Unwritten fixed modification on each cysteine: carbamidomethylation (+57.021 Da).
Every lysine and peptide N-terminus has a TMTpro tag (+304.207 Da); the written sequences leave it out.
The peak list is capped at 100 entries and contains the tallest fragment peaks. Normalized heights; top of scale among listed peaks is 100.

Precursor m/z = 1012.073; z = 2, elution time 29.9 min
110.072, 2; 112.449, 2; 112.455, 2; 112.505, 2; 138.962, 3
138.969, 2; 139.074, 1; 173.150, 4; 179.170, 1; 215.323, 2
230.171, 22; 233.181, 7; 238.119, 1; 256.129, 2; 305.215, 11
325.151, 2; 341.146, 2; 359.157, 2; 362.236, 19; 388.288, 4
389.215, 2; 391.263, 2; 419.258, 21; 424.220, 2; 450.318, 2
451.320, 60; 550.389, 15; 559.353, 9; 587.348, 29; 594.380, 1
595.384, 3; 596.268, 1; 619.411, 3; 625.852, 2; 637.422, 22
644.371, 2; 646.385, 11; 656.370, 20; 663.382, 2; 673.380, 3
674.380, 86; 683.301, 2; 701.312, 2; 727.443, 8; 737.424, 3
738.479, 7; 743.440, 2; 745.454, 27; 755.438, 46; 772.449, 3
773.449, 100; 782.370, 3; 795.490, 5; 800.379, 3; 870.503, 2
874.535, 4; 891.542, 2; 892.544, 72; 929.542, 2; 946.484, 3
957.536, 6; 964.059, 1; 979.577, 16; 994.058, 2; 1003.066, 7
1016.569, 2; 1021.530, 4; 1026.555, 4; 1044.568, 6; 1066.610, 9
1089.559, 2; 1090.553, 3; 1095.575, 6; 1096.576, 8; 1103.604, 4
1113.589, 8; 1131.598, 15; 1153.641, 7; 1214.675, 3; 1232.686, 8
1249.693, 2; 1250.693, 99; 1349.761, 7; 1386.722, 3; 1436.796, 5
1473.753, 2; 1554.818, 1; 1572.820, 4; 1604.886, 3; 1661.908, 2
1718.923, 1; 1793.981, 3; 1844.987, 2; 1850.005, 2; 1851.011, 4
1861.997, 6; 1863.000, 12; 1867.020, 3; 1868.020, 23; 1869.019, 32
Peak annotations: 238.119 (internal PAS-H2O), 256.129 (internal PAS), 305.215 (cleaved tag), 359.157 (internal PSSS), 362.236 (b_1+), 391.263 (a_2+), 419.258 (b_2+), 451.320 (y_1+), 550.389 (y_2+), 559.353 (a_4+), 587.348 (b_4+), 619.411 (y_3-H2O+), 625.852 (y_10++), 637.422 (y_3+), 646.385 (a_5+), 656.370 (b_5-H2O+), 674.380 (b_5+), 745.454 (a_6+), 755.438 (b_6-H2O+), 773.449 (b_6+), 795.490 (y_5+), 870.503 (b_7+), 874.535 (y_6-H2O+), 892.544 (y_6+), 929.542 (a_8+), 957.536 (b_8+), 979.577 (y_7+), 1003.066 (precursor-H2O++), 1016.569 (a_9+), 1026.555 (b_9-H2O+), 1044.568 (b_9+), 1066.610 (y_8+), 1103.604 (a_10+), 1113.589 (b_10-H2O+), 1131.598 (b_10+), 1153.641 (y_9+), 1232.686 (y_10-H2O+), 1250.693 (y_10+), 1349.761 (y_11+), 1386.722 (b_13+), 1436.796 (y_12+), 1473.753 (b_14+), 1554.818 (b_15-H2O+), 1572.820 (b_15+), 1604.886 (y_14+), 1661.908 (y_15+)
Match: GGPASVPSSSPGTSVK
Estimated confidence: 99%
Theoretical neutral mass: 2022.1243 Da | Matched intensity: 78% | Bonds covered: 13 of 15 | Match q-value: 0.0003 | Protein match: Cytoplasmic dynein 1 light intermediate chain 2 (DYNC1LI2, O43237) | Location: 398-413

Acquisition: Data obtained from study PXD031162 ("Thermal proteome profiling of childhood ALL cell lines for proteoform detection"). The sample comes from Homo sapiens. The sample: material: cells; health: childhood B cell precursor acute lymphoblastic leukemia; extract: soluble protein after heat treatment; fraction: 57. The peptides come from proteins digested with trypsin. Fragment spectra were generated by HCD and measured on Q Exactive HF.